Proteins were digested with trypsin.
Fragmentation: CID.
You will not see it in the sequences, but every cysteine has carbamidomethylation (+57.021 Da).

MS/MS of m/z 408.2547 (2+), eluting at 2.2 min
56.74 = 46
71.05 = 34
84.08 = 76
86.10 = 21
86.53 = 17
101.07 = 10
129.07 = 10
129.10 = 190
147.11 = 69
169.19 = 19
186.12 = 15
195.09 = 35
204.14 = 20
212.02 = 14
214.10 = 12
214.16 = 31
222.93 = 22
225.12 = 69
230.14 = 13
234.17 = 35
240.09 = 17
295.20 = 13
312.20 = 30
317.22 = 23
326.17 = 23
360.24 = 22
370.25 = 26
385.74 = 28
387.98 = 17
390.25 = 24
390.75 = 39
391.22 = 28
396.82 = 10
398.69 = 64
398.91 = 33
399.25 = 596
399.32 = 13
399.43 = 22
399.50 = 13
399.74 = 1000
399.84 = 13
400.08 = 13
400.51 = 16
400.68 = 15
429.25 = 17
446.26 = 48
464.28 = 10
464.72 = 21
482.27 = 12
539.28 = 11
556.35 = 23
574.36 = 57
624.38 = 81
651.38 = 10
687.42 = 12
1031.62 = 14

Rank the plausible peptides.
QIKELGK
Estimated probability: 99%

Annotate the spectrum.
399.74 parent-NH3++ | 399.25 parent-H2O++ | 129.10 y1-H2O+ | 84.08 imm K-NH3 | 147.11 y1+ | 225.12 b2-NH3+ | 574.36 y5+ | 446.26 y4+ | 214.16 a2+ | 370.25 b3+ | 556.35 y5-H2O+ | 317.22 y3+ | 86.10 imm L/I | 204.14 y2+ | 186.12 y2-H2O+ | 651.38 b6-H2O+

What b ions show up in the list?
b3.

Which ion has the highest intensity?
The signal at m/z 399.74 is annotated parent-NH3++: the whole peptide after loss of ammonia.